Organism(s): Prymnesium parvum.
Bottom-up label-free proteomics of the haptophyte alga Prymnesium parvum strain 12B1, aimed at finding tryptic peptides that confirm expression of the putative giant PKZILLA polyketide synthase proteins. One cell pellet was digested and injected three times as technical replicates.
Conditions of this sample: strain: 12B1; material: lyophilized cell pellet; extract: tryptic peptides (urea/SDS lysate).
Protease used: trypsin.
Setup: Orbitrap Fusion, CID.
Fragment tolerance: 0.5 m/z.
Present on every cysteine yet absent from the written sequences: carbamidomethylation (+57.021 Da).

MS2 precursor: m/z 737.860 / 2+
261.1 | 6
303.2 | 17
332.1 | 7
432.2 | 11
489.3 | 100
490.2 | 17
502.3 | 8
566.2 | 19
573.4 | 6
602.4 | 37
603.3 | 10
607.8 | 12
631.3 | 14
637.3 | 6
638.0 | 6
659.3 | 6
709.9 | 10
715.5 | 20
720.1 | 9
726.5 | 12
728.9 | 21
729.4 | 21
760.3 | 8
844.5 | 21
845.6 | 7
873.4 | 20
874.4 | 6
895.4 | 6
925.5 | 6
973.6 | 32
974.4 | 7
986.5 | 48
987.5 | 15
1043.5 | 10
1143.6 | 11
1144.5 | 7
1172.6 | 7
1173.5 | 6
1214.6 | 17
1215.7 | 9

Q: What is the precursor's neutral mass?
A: Mass (neutral) 1473.705 Da, computed as (m/z − 1.00728) × 2.

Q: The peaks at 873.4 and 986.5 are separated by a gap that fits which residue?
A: The interval measures 113.1 and matches leucine or isoleucine (L/I), residue mass 113.1.

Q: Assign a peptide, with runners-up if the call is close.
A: MEAGLEELLGEQR
Probability correct: 0.99

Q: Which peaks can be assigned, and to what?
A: b(2) at 261.1 | y(2) at 303.2 | b(3) at 332.1 | y(3) at 432.2 | y(4) at 489.3 | y(4) M+1 at 490.2 | b(5) at 502.3 | y(5) at 602.4 | y(5) M+1 at 603.3 | y(11)(2+) at 607.8 | b(6) at 631.3 | y(6) at 715.5 | prec-H2O(2+) at 728.9 | b(7) at 760.3 | y(7) at 844.5 | y(7) M+1 at 845.6 | b(8) at 873.4 | b(8) M+1 at 874.4 | y(8) at 973.6 | y(8) M+1 at 974.4 | b(9) at 986.5 | b(9) M+1 at 987.5 | b(10) at 1043.5 | y(10) at 1143.6 | b(11) at 1172.6 | b(11) M+1 at 1173.5 | y(11) at 1214.6 | y(11) M+1 at 1215.7

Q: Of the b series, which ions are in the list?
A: b2, b3, b5, b6, b7, b8, b9, b10 and b11.